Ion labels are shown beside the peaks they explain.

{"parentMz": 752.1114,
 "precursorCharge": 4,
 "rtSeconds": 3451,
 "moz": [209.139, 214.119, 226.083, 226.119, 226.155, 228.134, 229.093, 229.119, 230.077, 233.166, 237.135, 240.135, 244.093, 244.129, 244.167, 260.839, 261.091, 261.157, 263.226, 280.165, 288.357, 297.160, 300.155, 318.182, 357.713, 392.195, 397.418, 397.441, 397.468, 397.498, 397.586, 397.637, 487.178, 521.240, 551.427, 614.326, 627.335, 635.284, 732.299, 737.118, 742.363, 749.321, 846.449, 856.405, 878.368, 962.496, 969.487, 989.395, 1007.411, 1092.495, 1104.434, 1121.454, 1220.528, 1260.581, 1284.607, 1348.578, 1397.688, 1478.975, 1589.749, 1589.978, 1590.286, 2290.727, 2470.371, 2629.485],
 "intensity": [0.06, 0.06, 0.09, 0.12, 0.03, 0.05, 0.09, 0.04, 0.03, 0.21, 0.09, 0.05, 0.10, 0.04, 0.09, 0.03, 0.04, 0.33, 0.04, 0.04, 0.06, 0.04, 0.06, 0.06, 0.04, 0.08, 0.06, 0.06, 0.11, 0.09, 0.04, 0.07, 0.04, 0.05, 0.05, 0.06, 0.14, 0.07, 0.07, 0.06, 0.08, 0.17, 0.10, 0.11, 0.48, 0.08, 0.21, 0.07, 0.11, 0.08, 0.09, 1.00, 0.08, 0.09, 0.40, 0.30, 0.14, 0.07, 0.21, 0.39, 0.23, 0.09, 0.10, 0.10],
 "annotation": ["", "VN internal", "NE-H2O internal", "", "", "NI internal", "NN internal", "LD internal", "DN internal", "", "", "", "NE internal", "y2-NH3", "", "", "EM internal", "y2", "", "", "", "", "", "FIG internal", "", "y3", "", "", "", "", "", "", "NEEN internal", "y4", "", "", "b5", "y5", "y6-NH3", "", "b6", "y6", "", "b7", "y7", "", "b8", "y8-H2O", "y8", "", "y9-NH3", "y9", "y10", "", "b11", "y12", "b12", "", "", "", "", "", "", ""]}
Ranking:
1) YRGHLDNISNNLFIGAVNEENNEMNK, probability 99%
PTMs: none; Molecular formula: C127H197N39O44S; Calculated mass: 3004.4097 Da; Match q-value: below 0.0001; Protein match: Aconitate hydratase, mitochondrial (A0A3Q0KGR3); Residues: 600-625; Species: Schistosoma mansoni

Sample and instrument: The sample was taken from Schistosoma mansoni. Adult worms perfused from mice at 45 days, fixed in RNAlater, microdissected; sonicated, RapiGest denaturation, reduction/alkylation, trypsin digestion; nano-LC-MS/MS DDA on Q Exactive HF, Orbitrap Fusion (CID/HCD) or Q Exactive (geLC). Sample conditions: material: esophageal fragment; time: adult, 45 days after mouse infection. Protease for the digest: trypsin.